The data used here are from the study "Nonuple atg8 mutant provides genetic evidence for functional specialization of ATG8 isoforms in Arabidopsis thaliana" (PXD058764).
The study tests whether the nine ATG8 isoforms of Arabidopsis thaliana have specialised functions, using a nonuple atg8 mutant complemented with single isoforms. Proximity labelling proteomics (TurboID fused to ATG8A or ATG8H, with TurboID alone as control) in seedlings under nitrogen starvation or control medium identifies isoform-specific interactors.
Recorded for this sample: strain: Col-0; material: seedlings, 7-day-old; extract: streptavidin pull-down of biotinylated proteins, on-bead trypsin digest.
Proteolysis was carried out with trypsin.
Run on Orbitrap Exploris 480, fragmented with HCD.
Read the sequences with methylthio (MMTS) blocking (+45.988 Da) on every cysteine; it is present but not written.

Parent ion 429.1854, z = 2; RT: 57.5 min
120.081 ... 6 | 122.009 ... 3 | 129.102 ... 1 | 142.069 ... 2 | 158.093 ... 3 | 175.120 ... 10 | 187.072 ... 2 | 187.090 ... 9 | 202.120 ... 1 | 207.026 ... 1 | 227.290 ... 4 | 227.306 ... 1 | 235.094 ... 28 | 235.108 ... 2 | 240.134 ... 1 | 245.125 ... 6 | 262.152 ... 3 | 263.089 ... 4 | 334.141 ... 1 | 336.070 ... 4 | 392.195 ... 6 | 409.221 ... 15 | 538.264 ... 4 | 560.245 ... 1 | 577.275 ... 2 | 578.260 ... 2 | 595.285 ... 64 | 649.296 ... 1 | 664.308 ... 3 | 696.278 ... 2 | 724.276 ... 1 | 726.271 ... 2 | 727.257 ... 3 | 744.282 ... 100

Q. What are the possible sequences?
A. ICGEFSR (0.99)

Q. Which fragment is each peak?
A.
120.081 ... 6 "imm(F)" | 122.009 ... 3 "unknown" | 129.102 ... 1 "unknown" | 142.069 ... 2 "unknown" | 158.093 ... 3 "y(1)-NH3" | 175.120 ... 10 "y(1)" | 187.072 ... 2 "internal GE" | 187.090 ... 9 "unknown" | 202.120 ... 1 "unknown" | 207.026 ... 1 "internal CG" | 227.290 ... 4 "unknown" | 227.306 ... 1 "unknown" | 235.094 ... 28 "a(2)" | 235.108 ... 2 "internal FS" | 240.134 ... 1 "unknown" | 245.125 ... 6 "y(2)-NH3" | 262.152 ... 3 "y(2)" | 263.089 ... 4 "b(2)" | 334.141 ... 1 "internal GEF" | 336.070 ... 4 "internal CGE" | 392.195 ... 6 "y(3)-NH3" | 409.221 ... 15 "y(3)" | 538.264 ... 4 "y(4)" | 560.245 ... 1 "unknown" | 577.275 ... 2 "y(5)-H2O" | 578.260 ... 2 "y(5)-NH3" | 595.285 ... 64 "y(5)" | 649.296 ... 1 "unknown" | 664.308 ... 3 "unknown" | 696.278 ... 2 "unknown" | 724.276 ... 1 "unknown" | 726.271 ... 2 "y(6)-H2O" | 727.257 ... 3 "y(6)-NH3" | 744.282 ... 100 "y(6)"

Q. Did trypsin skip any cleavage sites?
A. There are none.

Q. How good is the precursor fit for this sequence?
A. Error -1.0 ppm vs. calculated m/z 429.1858.